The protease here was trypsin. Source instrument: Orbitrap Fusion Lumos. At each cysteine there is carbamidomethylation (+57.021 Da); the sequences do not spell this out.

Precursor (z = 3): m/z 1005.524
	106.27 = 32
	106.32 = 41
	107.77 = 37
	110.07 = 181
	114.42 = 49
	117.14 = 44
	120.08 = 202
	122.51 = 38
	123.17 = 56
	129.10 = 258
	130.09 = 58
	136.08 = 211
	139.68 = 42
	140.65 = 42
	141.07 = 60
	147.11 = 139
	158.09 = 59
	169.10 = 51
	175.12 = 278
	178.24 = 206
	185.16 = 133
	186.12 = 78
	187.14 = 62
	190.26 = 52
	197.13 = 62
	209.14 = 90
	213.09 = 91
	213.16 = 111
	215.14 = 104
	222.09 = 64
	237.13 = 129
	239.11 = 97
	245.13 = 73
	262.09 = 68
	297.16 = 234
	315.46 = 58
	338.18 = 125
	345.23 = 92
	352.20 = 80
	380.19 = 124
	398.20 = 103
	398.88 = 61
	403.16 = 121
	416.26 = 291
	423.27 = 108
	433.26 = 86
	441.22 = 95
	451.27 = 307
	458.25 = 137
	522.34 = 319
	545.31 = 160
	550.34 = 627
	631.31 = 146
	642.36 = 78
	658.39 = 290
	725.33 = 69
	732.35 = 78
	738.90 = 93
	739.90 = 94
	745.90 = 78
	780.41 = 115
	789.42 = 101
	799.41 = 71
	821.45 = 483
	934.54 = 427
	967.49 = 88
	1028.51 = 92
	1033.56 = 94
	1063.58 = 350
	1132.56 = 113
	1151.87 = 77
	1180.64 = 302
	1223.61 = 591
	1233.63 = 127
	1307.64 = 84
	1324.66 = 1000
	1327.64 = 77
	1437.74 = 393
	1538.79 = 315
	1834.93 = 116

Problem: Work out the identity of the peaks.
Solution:
1324.66 → y11
550.34 → b5
1223.61 → y10
821.45 → y7
934.54 → y8
1437.74 → y12
1063.58 → y9
522.34 → a5
1538.79 → y13
451.27 → b4
1180.64 → b10
416.26 → y4
658.39 → y6
175.12 → y1
297.16 → internal-PAQ
136.08 → Y immonium
120.08 → F immonium
110.07 → H immonium
545.31 → y5
631.31 → internal-PKEEF
185.16 → a2
237.13 → internal-HV
338.18 → internal-THV
403.16 → internal-CEL
1834.93 → y16
780.41 → b14-H2O^2+
213.16 → b2
423.27 → a4
215.14 → internal-LT
398.20 → internal-PAQT
789.42 → b14^2+
239.11 → internal-TH
1033.56 → b9
738.90 → b13^2+
345.23 → y3
209.14 → internal-HV-CO
433.26 → b4-H2O
1307.64 → y11-NH3
352.20 → internal-LTH
245.13 → internal-FP
262.09 → internal-TC
187.14 → internal-LT-CO
197.13 → internal-VP
158.09 → y1-NH3
169.10 → internal-PA

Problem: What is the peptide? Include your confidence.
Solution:
  VLTHVPKEEFPAQTLTCELYLEAGIR	very strong

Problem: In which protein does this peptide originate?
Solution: Tryptophanase (tnaA, E9RK37), residues 352 to 377 (shared; other genes: 2).

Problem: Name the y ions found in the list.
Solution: y1, y3, y4, y5, y6, y7, y8, y9, y10, y11, y12, y13 and y16.